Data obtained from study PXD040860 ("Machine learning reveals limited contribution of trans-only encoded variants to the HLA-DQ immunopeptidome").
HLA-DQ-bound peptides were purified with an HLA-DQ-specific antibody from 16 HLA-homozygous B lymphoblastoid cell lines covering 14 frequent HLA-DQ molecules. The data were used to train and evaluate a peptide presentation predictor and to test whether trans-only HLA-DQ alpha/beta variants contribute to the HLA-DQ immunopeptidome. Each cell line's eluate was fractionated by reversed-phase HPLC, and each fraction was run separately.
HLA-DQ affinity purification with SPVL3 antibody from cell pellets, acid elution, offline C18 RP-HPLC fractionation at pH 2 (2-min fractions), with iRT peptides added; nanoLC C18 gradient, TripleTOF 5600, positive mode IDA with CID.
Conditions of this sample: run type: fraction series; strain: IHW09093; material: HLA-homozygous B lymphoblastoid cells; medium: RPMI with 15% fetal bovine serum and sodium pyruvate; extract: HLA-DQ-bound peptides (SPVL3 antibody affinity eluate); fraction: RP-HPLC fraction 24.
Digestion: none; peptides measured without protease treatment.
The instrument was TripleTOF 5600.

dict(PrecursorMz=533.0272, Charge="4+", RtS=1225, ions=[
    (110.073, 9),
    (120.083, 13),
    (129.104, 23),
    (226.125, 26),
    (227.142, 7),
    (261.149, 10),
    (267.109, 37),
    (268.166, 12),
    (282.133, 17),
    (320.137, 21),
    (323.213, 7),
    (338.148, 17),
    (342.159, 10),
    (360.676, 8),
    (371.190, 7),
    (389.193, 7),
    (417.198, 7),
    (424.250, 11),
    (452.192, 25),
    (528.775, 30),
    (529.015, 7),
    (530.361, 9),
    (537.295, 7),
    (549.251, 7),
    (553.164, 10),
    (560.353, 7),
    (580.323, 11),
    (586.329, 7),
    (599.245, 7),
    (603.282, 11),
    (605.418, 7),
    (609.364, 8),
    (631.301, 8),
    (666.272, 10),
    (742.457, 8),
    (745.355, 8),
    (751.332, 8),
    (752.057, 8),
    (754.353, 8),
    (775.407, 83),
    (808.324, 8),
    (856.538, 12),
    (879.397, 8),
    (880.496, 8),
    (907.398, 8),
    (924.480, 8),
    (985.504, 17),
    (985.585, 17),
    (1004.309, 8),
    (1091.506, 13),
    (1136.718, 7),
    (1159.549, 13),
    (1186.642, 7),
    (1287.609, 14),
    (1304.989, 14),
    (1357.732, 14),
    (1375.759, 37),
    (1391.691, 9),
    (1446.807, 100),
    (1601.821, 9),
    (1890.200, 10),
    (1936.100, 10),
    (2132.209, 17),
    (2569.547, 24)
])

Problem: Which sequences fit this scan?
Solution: HEANKCASFRENVLRILE 0.99

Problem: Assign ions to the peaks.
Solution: immonium H = 110.073, immonium F = 120.083, y2 = 261.149, b2 = 267.109, b5-NH3++ = 282.133, b3-H2O = 320.137, b3 = 338.148, b6++ = 342.159, b4 = 452.192, precursor-NH3++++ = 528.775, b6-NH3 = 666.272, y13++ = 775.407, y7 = 856.538, y8 = 985.585, y11-H2O = 1357.732, y11 = 1375.759, y12 = 1446.807

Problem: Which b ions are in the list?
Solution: b2, b3, b4 and b6.

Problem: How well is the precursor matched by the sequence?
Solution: Calculated m/z 533.0285 implies an error of -2.4 ppm.

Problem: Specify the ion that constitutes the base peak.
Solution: m/z 1446.807 is assigned as y12, that is, the last 12 residues (ASFRENVLRILE), charge 1+.